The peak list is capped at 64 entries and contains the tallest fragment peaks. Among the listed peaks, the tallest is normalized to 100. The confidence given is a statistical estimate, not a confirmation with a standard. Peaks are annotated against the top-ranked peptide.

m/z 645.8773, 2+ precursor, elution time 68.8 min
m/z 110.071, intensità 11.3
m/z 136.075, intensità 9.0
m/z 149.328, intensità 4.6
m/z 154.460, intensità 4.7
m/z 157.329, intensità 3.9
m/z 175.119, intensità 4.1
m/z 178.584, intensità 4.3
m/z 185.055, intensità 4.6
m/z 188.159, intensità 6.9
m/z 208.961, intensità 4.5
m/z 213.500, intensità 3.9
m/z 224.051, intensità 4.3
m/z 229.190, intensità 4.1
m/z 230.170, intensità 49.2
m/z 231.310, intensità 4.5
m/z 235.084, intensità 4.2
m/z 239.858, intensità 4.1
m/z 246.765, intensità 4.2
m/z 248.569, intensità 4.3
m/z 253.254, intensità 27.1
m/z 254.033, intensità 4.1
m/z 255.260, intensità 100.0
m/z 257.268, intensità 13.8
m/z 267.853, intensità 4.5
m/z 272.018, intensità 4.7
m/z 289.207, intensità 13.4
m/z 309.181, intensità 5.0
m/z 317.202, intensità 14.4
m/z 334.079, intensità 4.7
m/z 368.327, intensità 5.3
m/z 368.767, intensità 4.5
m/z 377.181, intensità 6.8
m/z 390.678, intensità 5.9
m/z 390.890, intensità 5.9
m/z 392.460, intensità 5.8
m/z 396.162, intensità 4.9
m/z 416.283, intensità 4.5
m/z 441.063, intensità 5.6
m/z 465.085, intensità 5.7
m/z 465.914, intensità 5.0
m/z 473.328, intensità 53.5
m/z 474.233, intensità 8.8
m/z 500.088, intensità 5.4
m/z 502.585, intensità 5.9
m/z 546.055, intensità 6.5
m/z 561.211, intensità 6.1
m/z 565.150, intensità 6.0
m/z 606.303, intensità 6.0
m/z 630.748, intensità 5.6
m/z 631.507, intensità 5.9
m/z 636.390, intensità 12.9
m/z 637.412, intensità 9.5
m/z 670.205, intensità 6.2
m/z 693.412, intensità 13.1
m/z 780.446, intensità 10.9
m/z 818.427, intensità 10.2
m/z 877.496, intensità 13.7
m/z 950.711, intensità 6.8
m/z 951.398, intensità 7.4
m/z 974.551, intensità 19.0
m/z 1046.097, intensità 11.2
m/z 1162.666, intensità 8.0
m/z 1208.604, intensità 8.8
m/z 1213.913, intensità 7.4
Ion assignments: 473.328 [y2 +PK(tmt)], 636.390 [y3 +Y], 693.412 [y4 +G], 780.446 [y5 +S], 877.496 [y6 +P], 974.551 [y7 +P], 317.202 [b1 +(tmt)-S], 818.427 [b6], 289.207 [a1], 136.075 [imm Y], 230.170 [whole tag]
Interpretation: (tmt)-SPPSGYPK(tmt)
Probability correct: 99%
Competing matches: -
Molecular formula: C54[13C]8H97N11[15N]2O16
Theoretical neutral mass: 1289.7385 Da
Precursor error: +1.2 ppm
Share of listed intensity explained: 34%
Bond coverage: 6 of 7
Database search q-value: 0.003
Neutral mass: 1289.740 Da

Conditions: The origin of the sample is Mytilus galloprovincialis. Protease used: trypsin. Which instrument? LTQ Orbitrap Elite.